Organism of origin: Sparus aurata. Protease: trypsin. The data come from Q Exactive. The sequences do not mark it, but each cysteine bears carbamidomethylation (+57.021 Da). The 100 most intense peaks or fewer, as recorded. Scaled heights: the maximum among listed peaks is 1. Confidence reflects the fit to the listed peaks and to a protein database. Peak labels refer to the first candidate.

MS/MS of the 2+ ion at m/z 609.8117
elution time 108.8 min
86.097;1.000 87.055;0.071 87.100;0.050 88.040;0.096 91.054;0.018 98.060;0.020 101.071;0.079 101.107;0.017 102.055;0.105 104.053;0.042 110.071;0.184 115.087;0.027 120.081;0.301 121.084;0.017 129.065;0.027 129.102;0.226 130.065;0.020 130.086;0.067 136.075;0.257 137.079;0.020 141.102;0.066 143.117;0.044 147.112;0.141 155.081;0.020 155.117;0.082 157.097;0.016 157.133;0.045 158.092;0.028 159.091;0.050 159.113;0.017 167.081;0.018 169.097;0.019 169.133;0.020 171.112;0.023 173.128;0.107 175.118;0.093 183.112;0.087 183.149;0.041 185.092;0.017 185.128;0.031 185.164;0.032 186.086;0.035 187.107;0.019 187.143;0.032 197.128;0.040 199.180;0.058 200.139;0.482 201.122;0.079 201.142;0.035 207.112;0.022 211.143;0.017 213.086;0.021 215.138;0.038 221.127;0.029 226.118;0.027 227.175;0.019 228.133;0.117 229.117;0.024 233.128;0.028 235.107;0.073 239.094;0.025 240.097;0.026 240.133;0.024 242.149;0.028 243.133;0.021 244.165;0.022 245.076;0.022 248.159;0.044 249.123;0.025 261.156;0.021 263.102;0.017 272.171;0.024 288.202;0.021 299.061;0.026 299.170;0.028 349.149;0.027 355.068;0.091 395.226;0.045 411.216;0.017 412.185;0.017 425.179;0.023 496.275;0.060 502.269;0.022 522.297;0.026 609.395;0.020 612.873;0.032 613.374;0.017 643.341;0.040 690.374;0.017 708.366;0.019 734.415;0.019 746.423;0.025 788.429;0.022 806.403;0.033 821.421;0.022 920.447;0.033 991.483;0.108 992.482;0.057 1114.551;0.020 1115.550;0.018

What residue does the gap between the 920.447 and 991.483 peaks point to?
Between the peaks lies a gap of 71.036, matching alanine (A), for which the residue mass is 71.037.

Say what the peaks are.
y1 at 147.112 | y2 at 248.159 | y3 at 395.226 | y4 at 496.275 | y5 at 643.341 | y6 at 806.403 | y7 at 920.447 | y8 at 991.483 | b2 at 228.133 | b3 at 299.170 | y1-H2O at 129.102 | y1-NH3 at 130.086 | a1 at 87.055 | a2 at 200.139 | IA-CO internal at 157.133 | AN-CO internal at 158.092 | IA internal at 185.128 | AN internal at 186.086 | FT-CO internal at 221.127 | FT internal at 249.123 | ANY internal at 349.149 | YFT internal at 412.185 | NYF internal at 425.179 | Imm-L/I at 86.097 | Imm-K at 101.107 | Imm-F at 120.081 | Imm-Y at 136.075 | Imm-L/I isotope at 87.100 | Imm-F isotope at 121.084 | Imm-Y isotope at 137.079 | a2 isotope at 201.142 | y8 isotope at 992.482

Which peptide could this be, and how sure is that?
1. NIANYFTFTK: 99%

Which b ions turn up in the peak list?
b2 and b3.

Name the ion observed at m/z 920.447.
The peak at m/z 920.447 comes from y7, that is, the last 7 residues (NYFTFTK), charge 1+.